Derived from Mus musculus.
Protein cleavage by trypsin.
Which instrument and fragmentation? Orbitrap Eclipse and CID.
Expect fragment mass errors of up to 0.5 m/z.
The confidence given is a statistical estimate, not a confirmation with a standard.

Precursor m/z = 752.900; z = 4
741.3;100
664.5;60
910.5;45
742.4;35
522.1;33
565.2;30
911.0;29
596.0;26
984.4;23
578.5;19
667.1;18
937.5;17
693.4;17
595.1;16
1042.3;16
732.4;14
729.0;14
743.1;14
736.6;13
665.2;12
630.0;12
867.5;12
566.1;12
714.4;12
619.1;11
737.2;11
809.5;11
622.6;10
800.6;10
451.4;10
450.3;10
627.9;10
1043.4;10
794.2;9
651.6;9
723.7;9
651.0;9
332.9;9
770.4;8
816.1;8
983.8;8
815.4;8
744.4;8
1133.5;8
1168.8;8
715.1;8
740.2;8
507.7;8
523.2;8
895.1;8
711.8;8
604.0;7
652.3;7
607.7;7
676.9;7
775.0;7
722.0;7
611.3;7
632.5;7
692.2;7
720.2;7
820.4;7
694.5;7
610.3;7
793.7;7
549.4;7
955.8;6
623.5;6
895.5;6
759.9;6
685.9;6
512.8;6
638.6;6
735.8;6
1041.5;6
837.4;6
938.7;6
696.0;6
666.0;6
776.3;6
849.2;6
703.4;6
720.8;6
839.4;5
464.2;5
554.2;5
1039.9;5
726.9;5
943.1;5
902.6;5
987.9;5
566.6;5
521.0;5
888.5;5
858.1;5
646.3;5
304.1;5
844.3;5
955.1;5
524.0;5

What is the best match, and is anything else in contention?
[TMTpro]-SSMMPGFFSDVNPLSAVSSVVNK[TMTpro]
Certainty: secure
Other candidates: nothing close

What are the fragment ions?
741.3 b4
664.5 y3
910.5 y15(2+)
742.4 b4 isotope
565.2 y2
984.4 y16(2+)
937.5 y6
1042.3 b7
566.1 y2 isotope
809.5 y13(2+)
451.4 y1 or a2
1043.4 b7 isotope
332.9 y3(2+)
610.3 b3
895.5 b6
759.9 y12(2+)
938.7 y6 isotope

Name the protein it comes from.
Protein piccolo (Pclo, Q9QYX7), residues 147 to 169.

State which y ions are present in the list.
y2, y3, y6, y12, y13, y15 and y16.